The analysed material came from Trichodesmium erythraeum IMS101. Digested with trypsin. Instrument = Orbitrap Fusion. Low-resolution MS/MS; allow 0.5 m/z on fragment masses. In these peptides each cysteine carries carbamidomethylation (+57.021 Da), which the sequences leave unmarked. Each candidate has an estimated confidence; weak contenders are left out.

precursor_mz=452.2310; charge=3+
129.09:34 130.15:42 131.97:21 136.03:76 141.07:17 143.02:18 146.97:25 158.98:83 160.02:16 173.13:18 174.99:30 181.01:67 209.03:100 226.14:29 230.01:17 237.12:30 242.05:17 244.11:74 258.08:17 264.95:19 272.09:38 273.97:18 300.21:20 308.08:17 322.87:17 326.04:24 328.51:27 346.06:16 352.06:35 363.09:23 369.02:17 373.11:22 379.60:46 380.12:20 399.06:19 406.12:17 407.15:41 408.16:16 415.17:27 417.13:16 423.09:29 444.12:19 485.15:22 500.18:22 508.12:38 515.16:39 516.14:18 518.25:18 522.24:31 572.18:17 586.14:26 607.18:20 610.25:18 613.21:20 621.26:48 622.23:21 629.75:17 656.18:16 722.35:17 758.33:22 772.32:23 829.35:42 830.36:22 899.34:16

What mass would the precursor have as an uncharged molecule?
1353.671 Da; that is (m/z − 1.00728) times 3.

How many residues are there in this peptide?
The peptide has 11 residues.

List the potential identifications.
EPLWAHVDYPK
Estimated confidence: confident, 99%

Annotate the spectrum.
129.09 = y1-18, 136.03 = imm Y, 146.97 = y1, 158.98 = imm W, 209.03 = b2-18, 226.14 = y2-18, 244.11 = y2, 379.60 = y6^2, 407.15 = y3, 415.17 = y7^2, 417.13 = b7^2, 508.12 = y8^2, 522.24 = y4, 613.21 = y10^2, 621.26 = y5, 622.23 = y5 M+1, 758.33 = y6, 829.35 = y7, 830.36 = y7 M+1

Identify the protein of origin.
Iron-regulated ABC transporter membrane component SufB (Tery_4355, Q10WM7), residues 64 to 74.

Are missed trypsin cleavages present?
Count: 0.

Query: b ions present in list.
b7.